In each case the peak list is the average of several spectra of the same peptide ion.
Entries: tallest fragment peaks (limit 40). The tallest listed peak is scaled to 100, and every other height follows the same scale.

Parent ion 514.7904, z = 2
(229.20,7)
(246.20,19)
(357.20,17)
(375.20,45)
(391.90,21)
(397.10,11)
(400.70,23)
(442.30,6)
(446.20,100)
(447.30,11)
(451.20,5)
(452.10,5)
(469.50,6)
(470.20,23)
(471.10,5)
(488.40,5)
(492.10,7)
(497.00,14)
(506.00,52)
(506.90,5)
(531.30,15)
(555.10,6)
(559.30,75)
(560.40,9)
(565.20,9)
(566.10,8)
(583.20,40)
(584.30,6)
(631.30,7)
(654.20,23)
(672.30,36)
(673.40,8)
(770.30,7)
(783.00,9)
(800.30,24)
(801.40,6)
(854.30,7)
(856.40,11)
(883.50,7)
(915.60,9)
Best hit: IDQLLAEAR (near certain)
Formula: C44H77N13O15 | Monoisotopic mass: 1027.5662 Da | Explained intensity: 81% | Cleavages seen: 8 of 8 | Protein: Pyruvate dehydrogenase E1 component (aceE, P0AFG8) | Residues: 37-45 | Species: Escherichia coli | Order not shown by the fragments: none
Peaks accounted for:
446.20,y4
559.30,y5
506.00,prec-18^2+
375.20,y3
583.20,b5
672.30,y6
800.30,y7
470.20,b4
654.20,b6
400.70,y7^2+
391.90,y7-18^2+
246.20,y2
357.20,b3
447.30,y4 M+1
560.40,y5 M+1
915.60,y8
565.20,b5-18
673.40,y6 M+1
854.30,b8
584.30,b5 M+1
442.30,a4
801.40,y7 M+1
471.10,b4 M+1

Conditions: The specimen is from Escherichia coli. Spectra were acquired by CID fragmentation. Low-resolution MS/MS; allow 0.5 m/z on fragment masses.